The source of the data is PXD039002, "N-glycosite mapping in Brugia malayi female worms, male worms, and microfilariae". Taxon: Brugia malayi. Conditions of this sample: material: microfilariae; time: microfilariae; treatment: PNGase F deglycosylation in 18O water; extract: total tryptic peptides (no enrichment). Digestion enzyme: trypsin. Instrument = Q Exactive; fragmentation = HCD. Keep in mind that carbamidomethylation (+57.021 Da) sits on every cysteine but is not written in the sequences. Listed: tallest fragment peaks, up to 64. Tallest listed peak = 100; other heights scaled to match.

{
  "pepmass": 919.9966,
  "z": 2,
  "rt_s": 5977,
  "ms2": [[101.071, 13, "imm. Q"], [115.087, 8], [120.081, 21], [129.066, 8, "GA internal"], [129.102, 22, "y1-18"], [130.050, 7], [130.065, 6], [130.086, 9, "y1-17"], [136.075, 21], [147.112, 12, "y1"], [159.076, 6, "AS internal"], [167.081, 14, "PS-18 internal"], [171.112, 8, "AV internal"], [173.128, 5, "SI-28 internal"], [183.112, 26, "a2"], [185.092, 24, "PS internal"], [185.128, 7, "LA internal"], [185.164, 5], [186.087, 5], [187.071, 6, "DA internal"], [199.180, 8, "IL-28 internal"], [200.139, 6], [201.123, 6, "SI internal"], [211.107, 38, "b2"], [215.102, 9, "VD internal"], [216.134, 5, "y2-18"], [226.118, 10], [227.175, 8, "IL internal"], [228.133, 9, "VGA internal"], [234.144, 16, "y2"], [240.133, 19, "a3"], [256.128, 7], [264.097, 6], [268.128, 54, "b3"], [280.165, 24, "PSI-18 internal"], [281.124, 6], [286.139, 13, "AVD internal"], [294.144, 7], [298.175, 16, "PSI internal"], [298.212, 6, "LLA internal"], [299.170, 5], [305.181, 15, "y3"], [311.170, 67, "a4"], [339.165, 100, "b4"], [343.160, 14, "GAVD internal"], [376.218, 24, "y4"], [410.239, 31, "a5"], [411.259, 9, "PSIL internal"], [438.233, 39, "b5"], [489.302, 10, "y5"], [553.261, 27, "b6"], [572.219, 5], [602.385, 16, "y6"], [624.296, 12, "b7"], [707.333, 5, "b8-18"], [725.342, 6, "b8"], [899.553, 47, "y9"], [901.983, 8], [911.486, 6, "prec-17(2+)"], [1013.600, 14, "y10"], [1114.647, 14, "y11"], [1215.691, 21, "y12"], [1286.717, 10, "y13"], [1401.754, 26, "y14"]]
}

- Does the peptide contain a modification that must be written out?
  Yes, the peptide is modified: cyclisation to pyroglutamate on the N-terminus.

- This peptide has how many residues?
  Peptide length = 19 residues.

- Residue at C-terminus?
  K (lysine).

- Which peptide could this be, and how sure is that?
  [Gln->pyro-Glu]-QVGAVDATTNPSILLAASK (prob. 99%)

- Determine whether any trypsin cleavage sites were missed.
  It has none.